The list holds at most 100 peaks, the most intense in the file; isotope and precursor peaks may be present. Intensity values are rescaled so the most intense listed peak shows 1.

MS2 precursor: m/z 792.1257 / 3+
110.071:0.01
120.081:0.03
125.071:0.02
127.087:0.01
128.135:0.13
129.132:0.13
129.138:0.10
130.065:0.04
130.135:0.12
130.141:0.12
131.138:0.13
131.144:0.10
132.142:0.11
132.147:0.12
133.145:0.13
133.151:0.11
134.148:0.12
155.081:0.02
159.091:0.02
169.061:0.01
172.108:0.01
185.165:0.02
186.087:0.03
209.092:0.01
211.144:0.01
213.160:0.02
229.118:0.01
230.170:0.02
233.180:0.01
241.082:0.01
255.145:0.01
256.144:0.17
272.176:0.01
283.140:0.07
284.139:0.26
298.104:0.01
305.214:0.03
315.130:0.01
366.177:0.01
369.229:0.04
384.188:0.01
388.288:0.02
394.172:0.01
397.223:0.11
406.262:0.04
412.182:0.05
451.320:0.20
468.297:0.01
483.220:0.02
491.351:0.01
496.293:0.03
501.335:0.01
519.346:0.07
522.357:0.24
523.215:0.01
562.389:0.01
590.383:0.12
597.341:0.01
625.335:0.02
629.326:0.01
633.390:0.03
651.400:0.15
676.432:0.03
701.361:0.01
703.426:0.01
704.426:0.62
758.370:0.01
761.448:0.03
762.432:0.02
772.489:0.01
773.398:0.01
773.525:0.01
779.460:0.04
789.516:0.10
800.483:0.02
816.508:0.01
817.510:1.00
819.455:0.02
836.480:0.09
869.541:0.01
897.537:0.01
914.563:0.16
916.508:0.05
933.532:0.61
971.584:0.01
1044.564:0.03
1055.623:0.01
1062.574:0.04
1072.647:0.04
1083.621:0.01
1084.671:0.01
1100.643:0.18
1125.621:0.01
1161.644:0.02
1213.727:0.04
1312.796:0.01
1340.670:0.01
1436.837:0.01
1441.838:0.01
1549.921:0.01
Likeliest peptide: [TMTpro]-TLANLPWIVEPGQEAK[TMTpro]
Match confidence: 0.99
Mods: a TMTpro tag on the N-terminus and a TMTpro tag on K16 | Calculated monoisotopic mass: 2373.3553 Da | Precursor error: -0.0 ppm | Matched intensity: 93% | Cleavages seen: 15 of 15 | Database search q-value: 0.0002 | Precursor neutral mass: 2373.355 Da
What each peak is: y1+ 451.32, y2+ 522.36, y3+ 651.40, y4+ 779.46, y5+ 836.48, y6+ 933.53, y7+ 1062.57, y8+ 1161.64, b1+ 406.26, b2+ 519.35, b3+ 590.38, b4+ 704.43, b5+ 817.51, b6+ 914.56, b7+ 1100.64, b8+ 1213.73, b9+ 1312.80, b10+ 1441.84, y3-H2O+ 633.39, y4-H2O+ 761.45, y4-NH3+ 762.43, y5-NH3+ 819.46, y6-NH3+ 916.51, y7-H2O+ 1044.56, b2-H2O+ 501.34, b5-NH3+ 800.48, b6-NH3+ 897.54, b7-NH3+ 1083.62, a2+ 491.35, a3+ 562.39, a4+ 676.43, a5+ 789.52, a7+ 1072.65, int PG-CO 127.09, int PG 155.08, int IV-CO 185.17, int AN 186.09, int LP 211.14, int IV 213.16, int VE 229.12, int PW-CO 256.14, int PGQ 283.14, int PW 284.14, int GQE 315.13, int LPW 397.22, int EPGQ 412.18, int PGQEA 483.22, int PWIV 496.29, int PWIVE 625.34, Imm-W 159.09, cleaved tag 305.21, tag reporter 128.14, tag reporter 129.13, tag reporter 129.14, tag reporter 130.14, tag reporter 130.14, tag reporter 131.14, tag reporter 131.14, tag reporter 132.14, tag reporter 132.15, tag reporter 133.15, tag reporter 133.15, tag reporter 134.15

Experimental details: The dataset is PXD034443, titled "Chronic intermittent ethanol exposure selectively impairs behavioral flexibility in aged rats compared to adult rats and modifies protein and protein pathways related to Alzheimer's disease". The sample was sourced from Rattus norvegicus. Cleavage enzyme: trypsin. The mass spectrometer was Q Exactive HF.